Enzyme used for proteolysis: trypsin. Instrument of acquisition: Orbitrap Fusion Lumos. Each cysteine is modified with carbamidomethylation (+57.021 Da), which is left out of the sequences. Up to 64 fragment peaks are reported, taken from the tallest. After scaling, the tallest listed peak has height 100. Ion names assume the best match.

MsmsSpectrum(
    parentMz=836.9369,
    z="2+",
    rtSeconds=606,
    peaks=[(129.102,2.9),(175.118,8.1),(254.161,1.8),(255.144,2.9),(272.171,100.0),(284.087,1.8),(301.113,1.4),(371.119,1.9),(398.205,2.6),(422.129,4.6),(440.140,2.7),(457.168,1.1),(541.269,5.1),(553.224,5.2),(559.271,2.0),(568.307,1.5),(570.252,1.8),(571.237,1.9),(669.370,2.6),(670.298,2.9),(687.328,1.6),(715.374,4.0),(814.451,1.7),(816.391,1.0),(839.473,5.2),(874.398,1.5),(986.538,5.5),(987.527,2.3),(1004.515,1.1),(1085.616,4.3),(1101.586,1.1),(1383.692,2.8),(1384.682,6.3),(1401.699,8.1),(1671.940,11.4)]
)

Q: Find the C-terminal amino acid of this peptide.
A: Arginine, symbol R.

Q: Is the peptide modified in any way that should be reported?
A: No modification to report.

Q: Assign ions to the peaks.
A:
175.12: y1
272.17: y2
541.27: y5
669.37: y6
839.47: y8
986.54: y9
1085.62: y10
301.11: b3
687.33: b7
1004.52: b10
1401.70: b14
254.16: y2-H2O
255.14: y2-NH3
284.09: b3-NH3
371.12: b4-NH3
457.17: b5-H2O
570.25: b6-H2O
571.24: b6-NH3
670.30: b7-NH3
816.39: b8-H2O
874.40: b9-NH3
1383.69: b14-H2O
1384.68: b14-NH3
398.21: internal KPGD

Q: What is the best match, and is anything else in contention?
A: QGDSSLVFGIKPGDPR
How sure: 99%
Competing matches: none close

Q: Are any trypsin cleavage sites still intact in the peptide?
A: No.

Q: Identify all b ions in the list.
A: b3, b7, b10 and b14.